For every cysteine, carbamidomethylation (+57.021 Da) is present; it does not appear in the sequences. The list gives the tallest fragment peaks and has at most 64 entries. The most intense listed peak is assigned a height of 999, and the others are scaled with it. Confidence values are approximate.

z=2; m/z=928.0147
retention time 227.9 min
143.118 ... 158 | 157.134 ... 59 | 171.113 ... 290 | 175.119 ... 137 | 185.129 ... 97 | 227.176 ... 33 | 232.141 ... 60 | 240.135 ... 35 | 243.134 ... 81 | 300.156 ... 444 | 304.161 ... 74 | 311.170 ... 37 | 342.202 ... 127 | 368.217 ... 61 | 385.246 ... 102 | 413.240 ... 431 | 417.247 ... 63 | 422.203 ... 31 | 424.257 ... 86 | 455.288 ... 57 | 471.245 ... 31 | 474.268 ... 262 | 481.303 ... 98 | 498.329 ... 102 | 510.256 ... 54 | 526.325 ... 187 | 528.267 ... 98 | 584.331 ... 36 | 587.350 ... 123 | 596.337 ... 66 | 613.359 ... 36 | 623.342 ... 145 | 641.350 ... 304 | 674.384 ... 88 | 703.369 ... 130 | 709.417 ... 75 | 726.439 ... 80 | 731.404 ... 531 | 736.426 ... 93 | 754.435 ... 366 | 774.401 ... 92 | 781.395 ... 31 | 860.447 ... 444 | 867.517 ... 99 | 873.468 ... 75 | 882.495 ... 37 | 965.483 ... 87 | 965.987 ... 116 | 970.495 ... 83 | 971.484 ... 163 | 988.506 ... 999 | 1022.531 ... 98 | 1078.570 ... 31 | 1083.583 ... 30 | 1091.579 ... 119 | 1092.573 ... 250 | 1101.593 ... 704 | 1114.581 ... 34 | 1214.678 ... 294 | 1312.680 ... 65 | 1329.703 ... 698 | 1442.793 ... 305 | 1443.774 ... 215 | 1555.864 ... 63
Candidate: GLELLDLIQEGSLGLER (firm, 99%)
PTMs: none
Molecular formula: C81H139N21O28
Precursor mass error: +2.7 ppm
Intensity explained: 79%
Cleavages seen: 15 of 16
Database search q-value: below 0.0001
Measured neutral mass: 1854.015 Da
Order taken from the database: G1-L2
Matched peaks: y1 (175.12), y2 (304.16), y3 (417.25), y4 (474.27), y5 (587.35), y6 (674.38), y7 (731.40), y8 (860.45), y9 (988.51), y10 (1101.59), y11 (1214.68), y12 (1329.70), y13 (1442.79), y14 (1555.86), b2 (171.11), b3 (300.16), b4 (413.24), b5 (526.33), b6 (641.35), b7 (754.44), b8 (867.52), y9-H2O (970.50), y9-NH3 (971.48), y10-H2O (1083.58), y12-NH3 (1312.68), b6-H2O (623.34), b7-H2O (736.43), a2 (143.12), a4 (385.25), a5 (498.33), a6 (613.36), a7 (726.44), internal LL (227.18), internal LE (243.13), internal LLD (342.20), internal LLDL (455.29), internal ELLD (471.25)

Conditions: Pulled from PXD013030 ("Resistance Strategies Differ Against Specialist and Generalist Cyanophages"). Experimental condition: organism: Synechococcus; treatment: cyanophage infection. Protease: trypsin. Precursors were fragmented using HCD; instrument: Q Exactive.